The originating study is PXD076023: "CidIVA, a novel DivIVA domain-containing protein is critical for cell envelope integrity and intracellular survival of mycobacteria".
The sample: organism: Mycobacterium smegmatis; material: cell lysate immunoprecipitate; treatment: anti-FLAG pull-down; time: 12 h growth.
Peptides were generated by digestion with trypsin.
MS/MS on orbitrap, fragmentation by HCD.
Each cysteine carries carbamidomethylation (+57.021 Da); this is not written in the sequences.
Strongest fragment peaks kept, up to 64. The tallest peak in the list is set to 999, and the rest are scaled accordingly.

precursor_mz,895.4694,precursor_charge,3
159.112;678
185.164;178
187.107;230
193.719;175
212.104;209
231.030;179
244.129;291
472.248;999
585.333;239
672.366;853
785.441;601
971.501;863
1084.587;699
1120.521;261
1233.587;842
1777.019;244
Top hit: SVGIDAEPHDVLPNGVLDAISLPAER (prob. 0.90)
Mods: none
Elemental formula: C117H190N32O40
Monoisotopic mass: 2683.3817 Da
Error: +1.7 ppm
Explained intensity: 90%
Cleavages seen: 10 of 25
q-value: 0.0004
Order taken from the database: S1-V2, I4-D5, A6-V11, P13-V16, D18-A19, L22-R26
Peak annotations:
159.112;678 (a2)
185.164;178 (n/a)
187.107;230 (b2)
193.719;175 (n/a)
212.104;209 (internal-PN)
231.030;179 (n/a)
244.129;291 (b3)
472.248;999 (b5)
585.333;239 (y5)
672.366;853 (y6)
785.441;601 (y7)
971.501;863 (y9)
1084.587;699 (y10)
1120.521;261 (b11)
1233.587;842 (b12)
1777.019;244 (n/a)